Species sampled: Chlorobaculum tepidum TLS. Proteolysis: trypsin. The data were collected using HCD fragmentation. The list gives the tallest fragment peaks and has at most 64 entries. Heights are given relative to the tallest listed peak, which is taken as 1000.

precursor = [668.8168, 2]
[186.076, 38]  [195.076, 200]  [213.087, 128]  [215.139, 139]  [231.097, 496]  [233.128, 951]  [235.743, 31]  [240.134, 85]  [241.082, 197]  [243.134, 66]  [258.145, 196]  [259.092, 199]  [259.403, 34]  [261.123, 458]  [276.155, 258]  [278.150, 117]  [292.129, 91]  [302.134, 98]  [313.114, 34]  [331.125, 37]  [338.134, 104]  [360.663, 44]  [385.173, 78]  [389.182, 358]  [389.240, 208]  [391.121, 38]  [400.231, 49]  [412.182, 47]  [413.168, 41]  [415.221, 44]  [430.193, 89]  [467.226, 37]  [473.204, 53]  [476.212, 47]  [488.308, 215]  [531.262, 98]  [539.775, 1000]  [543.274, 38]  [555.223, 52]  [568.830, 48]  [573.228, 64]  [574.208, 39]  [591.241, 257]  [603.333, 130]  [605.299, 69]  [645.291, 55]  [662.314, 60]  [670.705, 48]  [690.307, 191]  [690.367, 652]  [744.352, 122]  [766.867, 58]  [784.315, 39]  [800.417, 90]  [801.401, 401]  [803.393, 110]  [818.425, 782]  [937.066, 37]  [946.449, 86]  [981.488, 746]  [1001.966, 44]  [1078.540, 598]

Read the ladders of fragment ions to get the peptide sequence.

A precursor at m/z 668.8168 with charge 2+ means a neutral mass of 1335.619 Da.

y ions read from the C-terminal end; the starting point is water plus a proton (19.018):
y2 276.155: +257.137 = a gap consistent with E + K, or R + T
y3 389.240: +113.085 = L/I
y4 488.308: +99.068 = V
y5 603.333: +115.025 = D
y6 690.367: +87.034 = S
y7 818.425: +128.058 = Q
y8 981.488: +163.063 = Y
y9 1078.540: +97.052 = P
MH+ exceeds the last y ion by 258.09, corresponding to maybe E + E

These steps get as far as (258.09 Da)PYQSDVL(257.137 Da), leaving the gaps open. L is written for L/I.

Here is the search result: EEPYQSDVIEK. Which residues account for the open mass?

EE weighs 258.085, for the gap of 258.09.
EK weighs 257.138, for the gap of 257.137.
Peptide mass: 1335.619 Da (calculated).

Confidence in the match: near certain, 99%
Peak annotations:
215.139  int IE-CO
231.097  a2
233.128  int PY-CO
241.082  b2-H2O
243.134  int IE
258.145  y2-H2O
259.092  b2
261.123  int PY
276.155  y2
292.129  int YQ
302.134  int SDV
313.114  int QSD-H2O
331.125  int QSD
338.134  b3-H2O
389.182  int PYQ
389.240  y3
415.221  int SDVI
430.193  int QSDV
476.212  int PYQS
488.308  y4
531.262  y9-NH3²⁺
539.775  y9²⁺
591.241  int PYQSD
603.333  y5
690.307  int PYQSDV
690.367  y6
800.417  y7-H2O
801.401  y7-NH3
818.425  y7
981.488  y8
1078.540  y9